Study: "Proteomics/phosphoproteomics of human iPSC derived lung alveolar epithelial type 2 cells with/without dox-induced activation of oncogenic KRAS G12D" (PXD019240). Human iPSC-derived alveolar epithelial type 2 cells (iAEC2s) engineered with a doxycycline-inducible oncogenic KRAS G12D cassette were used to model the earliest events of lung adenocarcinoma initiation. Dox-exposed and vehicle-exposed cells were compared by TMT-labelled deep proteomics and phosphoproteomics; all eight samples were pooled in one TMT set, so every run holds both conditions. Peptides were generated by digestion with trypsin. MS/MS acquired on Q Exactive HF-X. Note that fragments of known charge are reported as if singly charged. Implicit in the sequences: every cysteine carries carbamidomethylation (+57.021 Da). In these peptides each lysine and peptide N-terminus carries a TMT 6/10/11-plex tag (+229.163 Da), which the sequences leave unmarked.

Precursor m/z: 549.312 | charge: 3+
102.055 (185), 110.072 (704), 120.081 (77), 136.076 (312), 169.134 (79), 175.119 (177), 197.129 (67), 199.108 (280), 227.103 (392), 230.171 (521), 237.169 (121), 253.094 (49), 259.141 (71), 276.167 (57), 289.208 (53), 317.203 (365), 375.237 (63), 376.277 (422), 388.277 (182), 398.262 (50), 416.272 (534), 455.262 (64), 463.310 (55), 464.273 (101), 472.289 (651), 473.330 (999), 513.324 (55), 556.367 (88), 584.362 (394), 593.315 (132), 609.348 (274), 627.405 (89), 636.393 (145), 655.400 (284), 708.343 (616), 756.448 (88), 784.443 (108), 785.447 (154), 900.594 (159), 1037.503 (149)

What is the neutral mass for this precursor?
A neutral mass of 1644.914 Da follows from (m/z − 1.00728) × 3.

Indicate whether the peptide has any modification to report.
No, none.

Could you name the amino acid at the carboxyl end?
Lysine (K).

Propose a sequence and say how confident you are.
SVPAAEPEYPK - 0.99

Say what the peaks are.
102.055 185 immonium E
110.072 704 none
120.081 77 none
136.076 312 immonium Y
169.134 79 int(VP-CO)
175.119 177 none
197.129 67 int(VP)
199.108 280 int(EP-CO)
227.103 392 int(EP)
230.171 521 whole tag
237.169 121 y2^2+
253.094 49 none
259.141 71 none
276.167 57 none
289.208 53 a1
317.203 365 b1
375.237 63 none
376.277 422 y1
388.277 182 a2
398.262 50 b2-H2O
416.272 534 b2
455.262 64 none
463.310 55 none
464.273 101 none
472.289 651 none
473.330 999 y2
513.324 55 b3
556.367 88 a4
584.362 394 b4
593.315 132 none
609.348 274 none
627.405 89 a5
636.393 145 y3
655.400 284 b5
708.343 616 none
756.448 88 a6
784.443 108 b6
785.447 154 none
900.594 159 none
1037.503 149 none